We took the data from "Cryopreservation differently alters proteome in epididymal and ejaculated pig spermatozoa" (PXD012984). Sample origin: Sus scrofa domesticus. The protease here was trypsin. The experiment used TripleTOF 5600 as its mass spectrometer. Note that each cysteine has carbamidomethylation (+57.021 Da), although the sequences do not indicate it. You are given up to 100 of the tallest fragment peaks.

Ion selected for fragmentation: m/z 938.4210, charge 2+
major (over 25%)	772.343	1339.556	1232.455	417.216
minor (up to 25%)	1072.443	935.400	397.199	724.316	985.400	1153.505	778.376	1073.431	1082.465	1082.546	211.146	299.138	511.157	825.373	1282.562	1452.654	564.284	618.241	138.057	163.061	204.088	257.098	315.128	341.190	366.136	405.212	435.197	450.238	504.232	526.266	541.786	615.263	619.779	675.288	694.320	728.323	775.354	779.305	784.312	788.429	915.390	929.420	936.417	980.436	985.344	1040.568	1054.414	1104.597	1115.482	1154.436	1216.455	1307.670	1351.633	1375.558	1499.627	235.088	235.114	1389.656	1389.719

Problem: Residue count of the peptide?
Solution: 16 residues in total.

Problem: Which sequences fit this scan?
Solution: {"YYPLGEAFYPGPECGR": "99%"}

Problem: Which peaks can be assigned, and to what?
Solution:
299.138 a2
675.288 y6
772.343 y7
775.354 y14++
929.420 precursor-H2O++
935.400 y8
1082.465 y9
1153.505 y10
1282.562 y11
1339.556 y12
1452.654 y13

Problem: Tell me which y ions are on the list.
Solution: y6, y7, y8, y9, y10, y11, y12, y13 and y14.

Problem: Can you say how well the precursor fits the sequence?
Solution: Using the theoretical m/z of 938.4222, one obtains an error of -1.2 ppm.

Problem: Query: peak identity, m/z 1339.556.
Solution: m/z 1339.556 is due to y12, that is, the last 12 residues (GEAFYPGPECGR), charge 1+.